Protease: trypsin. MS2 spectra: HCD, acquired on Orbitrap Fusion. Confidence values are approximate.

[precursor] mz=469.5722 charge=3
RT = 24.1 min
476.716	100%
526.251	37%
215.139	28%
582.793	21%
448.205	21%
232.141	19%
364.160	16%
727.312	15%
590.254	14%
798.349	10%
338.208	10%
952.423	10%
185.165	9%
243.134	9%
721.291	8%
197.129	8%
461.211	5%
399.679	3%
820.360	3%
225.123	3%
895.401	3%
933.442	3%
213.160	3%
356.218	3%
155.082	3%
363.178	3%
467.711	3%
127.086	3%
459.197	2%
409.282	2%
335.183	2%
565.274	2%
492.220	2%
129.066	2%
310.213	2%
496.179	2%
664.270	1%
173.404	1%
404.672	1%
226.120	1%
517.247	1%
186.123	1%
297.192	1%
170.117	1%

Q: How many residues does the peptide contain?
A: 13 residues.

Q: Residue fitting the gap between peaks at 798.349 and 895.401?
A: The distance between the peaks is 97.052, which fits the residue mass of proline (P), 97.053.

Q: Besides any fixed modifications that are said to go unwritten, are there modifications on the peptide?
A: Negative.

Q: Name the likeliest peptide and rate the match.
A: EILVGPAHENDGR 0.99

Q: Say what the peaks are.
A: y2+ at 232.141; y4+ at 461.211; y5+ at 590.254; y6+ at 727.312; y6++ at 364.160; y7+ at 798.349; y7++ at 399.679; y8+ at 895.401; y8++ at 448.205; y9+ at 952.423; y9++ at 476.716; y10++ at 526.251; y11++ at 582.793; b2+ at 243.134; b3+ at 356.218; y9-H2O++ at 467.711; y10-H2O++ at 517.247; b2-H2O+ at 225.123; b3-H2O+ at 338.208; a2+ at 215.139; internal GP-CO at 127.086; internal GP at 155.082; internal LV-CO at 185.165; internal LV at 213.160; internal GPA at 226.120; internal GPAH at 363.178; internal HEND at 496.179; internal PAHEND at 664.270

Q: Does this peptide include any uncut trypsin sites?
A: Zero missed sites.

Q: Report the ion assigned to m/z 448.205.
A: That's y8++ at m/z 448.205, in other words the last 8 residues (PAHENDGR), charge 2+.

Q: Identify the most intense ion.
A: The peak at m/z 476.716 belongs to y9++, i.e. the last 9 residues (GPAHENDGR), charge 2+.